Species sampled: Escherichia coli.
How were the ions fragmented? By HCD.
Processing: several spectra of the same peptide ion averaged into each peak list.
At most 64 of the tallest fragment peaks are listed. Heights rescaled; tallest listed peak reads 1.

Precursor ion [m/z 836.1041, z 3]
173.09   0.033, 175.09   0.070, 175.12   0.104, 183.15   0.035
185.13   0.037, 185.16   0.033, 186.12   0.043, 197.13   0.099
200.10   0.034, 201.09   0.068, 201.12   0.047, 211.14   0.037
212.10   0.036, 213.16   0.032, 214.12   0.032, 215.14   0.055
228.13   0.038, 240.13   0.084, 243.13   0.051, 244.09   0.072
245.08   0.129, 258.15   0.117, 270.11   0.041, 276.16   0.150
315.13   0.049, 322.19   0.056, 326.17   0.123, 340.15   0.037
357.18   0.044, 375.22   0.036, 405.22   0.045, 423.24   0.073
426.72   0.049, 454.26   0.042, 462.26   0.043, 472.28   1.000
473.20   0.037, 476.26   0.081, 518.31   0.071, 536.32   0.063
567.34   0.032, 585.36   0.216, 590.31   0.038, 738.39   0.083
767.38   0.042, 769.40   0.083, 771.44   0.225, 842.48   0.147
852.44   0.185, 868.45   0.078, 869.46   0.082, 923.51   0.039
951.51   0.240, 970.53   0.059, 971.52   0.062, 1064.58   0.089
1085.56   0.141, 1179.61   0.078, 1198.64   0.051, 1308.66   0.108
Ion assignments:
y2 +EK: 276.16
y3 +V: 375.22
y4 +P: 472.28
y5 +L: 585.36
y6 +W: 771.44
y7 +A: 842.48
y8 +Q: 970.53
y9 +D: 1085.56
y10 +L: 1198.64
b2 +AI: 185.13
b3 +H: 322.19
b4 +T: 423.24
b5 +L: 536.32
b6 +W[Oxidation]: 738.39
b7 +N: 852.44
b7 2+: 426.72
b8 +V: 951.51
b8 2+: 476.26
b9 +L: 1064.58
b10 +D: 1179.61
b10 2+: 590.31
b11 +E: 1308.66
y2-H2O: 258.15
y4-H2O: 454.26
y5-H2O: 567.34
y13-H2O 2+: 769.40
b4-H2O: 405.22
b5-H2O: 518.31
a8: 923.51
int. LP-CO: 183.15
int. VL-CO: 185.16
int. NV-CO: 186.12
int. PV: 197.13
int. QA: 200.10
int. LP: 211.14
int. VL: 213.16
int. NV: 214.12
int. TL: 215.14
int. EL: 243.13
int. DQ: 244.09
int. DE: 245.08
int. DQA: 315.13
int. PVE: 326.17
int. LDQ: 357.18
y8 M+1: 971.52
Top hit: AIHTLW[Oxidation]NVLDELDQAWLPVEK [0.99]
Mods: oxidation on W6
Monoisotopic mass: 2505.2904 Da
Backbone bonds with an ion: 18 of 20
Protein's organism: Escherichia coli
Order not fixed by the main ion series: A1-I2, E20-K21